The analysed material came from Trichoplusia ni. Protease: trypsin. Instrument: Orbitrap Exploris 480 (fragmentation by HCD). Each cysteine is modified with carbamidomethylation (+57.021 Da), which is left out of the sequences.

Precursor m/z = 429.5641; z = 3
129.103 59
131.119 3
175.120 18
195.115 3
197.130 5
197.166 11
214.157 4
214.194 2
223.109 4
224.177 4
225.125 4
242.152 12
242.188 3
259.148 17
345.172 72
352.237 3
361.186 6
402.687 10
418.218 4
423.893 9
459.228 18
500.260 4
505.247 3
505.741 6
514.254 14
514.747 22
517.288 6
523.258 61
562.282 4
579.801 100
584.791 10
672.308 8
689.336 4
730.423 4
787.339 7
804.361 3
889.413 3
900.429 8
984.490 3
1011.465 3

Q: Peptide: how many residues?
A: It contains 11 residues.

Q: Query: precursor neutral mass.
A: (m/z − 1.00728) × 3 = 1285.670 Da.

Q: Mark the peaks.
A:
* 175.12 = y1 +R
* 361.19 = y3 +GE
* 517.29 = y4 +R
* 259.15 = y4++
* 689.34 = y6 +GD
* 345.17 = y6++
* 804.36 = y7 +D
* 402.69 = y7++
* 459.23 = y8++ +L
* 523.26 = y9++ +Q
* 579.80 = y10++ +L
* 242.19 = b2 +KL
* 500.26 = y4-NH3
* 672.31 = y6-NH3
* 787.34 = y7-NH3
* 900.43 = y8-NH3
* 514.25 = y9-H2O++
* 514.75 = y9-NH3++
* 224.18 = b2-H2O
* 352.24 = b3-H2O
* 214.19 = a2
* 423.89 = precursor-NH3+++
* 214.16 = internal-LQ-CO
* 242.15 = internal-LQ

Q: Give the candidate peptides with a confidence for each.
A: KLQLDGDRGER
Chance of being right: 99%

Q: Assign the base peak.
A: The peak at m/z 579.801 belongs to y10++, i.e. the last 10 residues (LQLDGDRGER), charge 2+.